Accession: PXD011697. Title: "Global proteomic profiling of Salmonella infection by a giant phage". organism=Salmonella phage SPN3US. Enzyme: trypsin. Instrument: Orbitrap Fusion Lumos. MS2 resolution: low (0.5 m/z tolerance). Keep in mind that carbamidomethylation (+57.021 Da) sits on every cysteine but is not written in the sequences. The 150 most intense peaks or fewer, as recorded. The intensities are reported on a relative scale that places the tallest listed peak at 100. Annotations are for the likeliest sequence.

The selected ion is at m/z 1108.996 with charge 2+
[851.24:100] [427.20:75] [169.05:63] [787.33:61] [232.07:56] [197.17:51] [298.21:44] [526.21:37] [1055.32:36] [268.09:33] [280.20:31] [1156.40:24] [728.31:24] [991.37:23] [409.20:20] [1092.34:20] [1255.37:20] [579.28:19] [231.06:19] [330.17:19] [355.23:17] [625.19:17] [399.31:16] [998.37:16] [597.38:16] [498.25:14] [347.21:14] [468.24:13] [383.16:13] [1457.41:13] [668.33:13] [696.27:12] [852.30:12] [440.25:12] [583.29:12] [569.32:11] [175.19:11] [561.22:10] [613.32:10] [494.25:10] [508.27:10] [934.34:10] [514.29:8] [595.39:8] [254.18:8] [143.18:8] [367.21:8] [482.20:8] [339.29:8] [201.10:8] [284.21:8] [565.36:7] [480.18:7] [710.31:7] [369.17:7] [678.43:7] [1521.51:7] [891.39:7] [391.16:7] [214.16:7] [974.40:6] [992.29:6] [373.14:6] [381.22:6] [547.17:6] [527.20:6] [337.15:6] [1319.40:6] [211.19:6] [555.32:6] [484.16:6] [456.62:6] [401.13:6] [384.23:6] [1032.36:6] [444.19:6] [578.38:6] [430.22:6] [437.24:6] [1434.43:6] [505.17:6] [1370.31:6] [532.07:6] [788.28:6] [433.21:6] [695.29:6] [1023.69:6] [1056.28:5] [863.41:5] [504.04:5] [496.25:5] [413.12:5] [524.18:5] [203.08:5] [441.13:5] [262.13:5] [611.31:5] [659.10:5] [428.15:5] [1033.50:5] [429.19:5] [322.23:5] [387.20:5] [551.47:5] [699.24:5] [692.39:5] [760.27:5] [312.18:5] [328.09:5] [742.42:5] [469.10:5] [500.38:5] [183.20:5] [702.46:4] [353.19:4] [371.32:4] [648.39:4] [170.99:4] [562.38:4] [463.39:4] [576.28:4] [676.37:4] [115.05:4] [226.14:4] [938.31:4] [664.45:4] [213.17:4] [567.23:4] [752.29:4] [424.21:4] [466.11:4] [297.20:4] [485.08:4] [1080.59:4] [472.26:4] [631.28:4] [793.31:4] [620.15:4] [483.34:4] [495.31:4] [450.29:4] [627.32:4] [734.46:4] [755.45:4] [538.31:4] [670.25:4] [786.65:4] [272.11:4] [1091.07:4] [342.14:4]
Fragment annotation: b2 at 170.99; y1 at 175.19; y2 at 232.07; b3 at 268.09; y3-NH3 at 330.17; y3 at 347.21; b4 at 367.21; a5 at 440.25; b5-H2O at 450.29; b5 at 468.24; b5 isotope at 469.10; y4 at 494.25; y4 isotope at 495.31; a6 at 569.32; b6-H2O at 579.28; b6 at 597.38; y5 at 625.19; a7 at 668.33; b7 at 696.27; a8 at 755.45; y7 at 851.24; y7 isotope at 852.30; y8 at 998.37; y9 at 1055.32; y9 isotope at 1056.28; y10 at 1156.40; y11 at 1319.40; y12 at 1434.43; y13 at 1521.51
Leading candidate: GLPVTEVSDYTGFPEMM[Oxidation]DGR
Reliability: 85%
Other possibilities: GLPVTEVSDYTGFPEM[Oxidation]MDGR (prob. 10%)
Monoisotopic mass: 2215.9766 Da
Intensity explained: 30%
Bond coverage: 17 of 19
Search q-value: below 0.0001
Measured neutral mass: 2215.977 Da